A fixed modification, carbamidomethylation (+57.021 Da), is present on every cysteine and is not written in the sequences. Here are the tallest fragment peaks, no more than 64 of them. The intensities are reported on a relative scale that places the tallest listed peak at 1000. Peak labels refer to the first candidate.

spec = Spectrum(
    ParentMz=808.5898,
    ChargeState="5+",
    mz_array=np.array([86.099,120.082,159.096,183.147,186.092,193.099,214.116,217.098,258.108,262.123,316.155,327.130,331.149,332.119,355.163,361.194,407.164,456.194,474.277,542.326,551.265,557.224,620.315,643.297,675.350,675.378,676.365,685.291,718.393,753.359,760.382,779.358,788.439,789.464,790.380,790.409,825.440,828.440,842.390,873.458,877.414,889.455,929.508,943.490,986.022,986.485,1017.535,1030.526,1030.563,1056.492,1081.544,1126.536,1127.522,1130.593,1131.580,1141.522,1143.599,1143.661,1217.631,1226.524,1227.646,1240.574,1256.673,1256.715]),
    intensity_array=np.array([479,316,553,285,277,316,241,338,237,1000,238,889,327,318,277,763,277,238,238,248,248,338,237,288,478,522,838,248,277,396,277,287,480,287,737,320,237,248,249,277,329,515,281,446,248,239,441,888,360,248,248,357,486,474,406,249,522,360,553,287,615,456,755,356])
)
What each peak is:
| m/z | ion |
|---|---|
| 790.380 | y6 |
| 889.455 | y7 |
| 1017.535 | y8 |
| 1130.593 | y9 |
| 1217.631 | y10 |
| 986.022 | y17^2+ |
| 214.116 | b2 |
| 86.099 | immonium L/I |
| 120.082 | immonium F |
Peptide: VNPSQTHNNLYAWGQETGAPILTDDVSLQVFMDHLK
Estimated confidence: 0.60

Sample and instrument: The sample analysed here came from Homo sapiens. The digestion used trypsin. Spectra from TripleTOF 5600.